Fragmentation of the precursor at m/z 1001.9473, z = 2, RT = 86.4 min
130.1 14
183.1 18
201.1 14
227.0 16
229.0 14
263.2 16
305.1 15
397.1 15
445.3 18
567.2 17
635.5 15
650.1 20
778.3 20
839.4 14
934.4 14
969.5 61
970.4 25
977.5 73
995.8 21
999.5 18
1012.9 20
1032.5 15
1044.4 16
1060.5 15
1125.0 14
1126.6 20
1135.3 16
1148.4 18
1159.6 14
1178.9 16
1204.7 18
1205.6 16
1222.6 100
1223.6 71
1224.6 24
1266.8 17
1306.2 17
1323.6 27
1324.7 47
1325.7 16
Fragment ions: y1-NH3+ at 130.1; y2-NH3+ at 201.1; b2+ at 263.2; y4+ at 445.3; b5+ at 567.2; b11-NH3+ at 1148.4; y11+ at 1222.6; y11+ isotope at 1223.6; y12+ at 1323.6
Best candidate: FDSNCITPGTEFMDNLAK [probable, 90%]
Mods: none
Explained intensity: 31%
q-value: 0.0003
From protein: 5'-3' exoribonuclease 2 (Xrn2, Q9DBR1)
Protein positions: 155-172
Neutral mass: 2001.880 Da
Residues the ladder does not order: F1-D2, S3-C5, P8-D14, N15-K18

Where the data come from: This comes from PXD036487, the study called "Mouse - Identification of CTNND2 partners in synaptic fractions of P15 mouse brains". Sample from Mus musculus. Sample details: strain: Swiss; material: brain synaptic membrane fraction; time: postnatal day 15. Digest: trypsin. Recorded with HCD fragmentation (instrument: Orbitrap Fusion). Expect fragment mass errors of up to 0.5 m/z.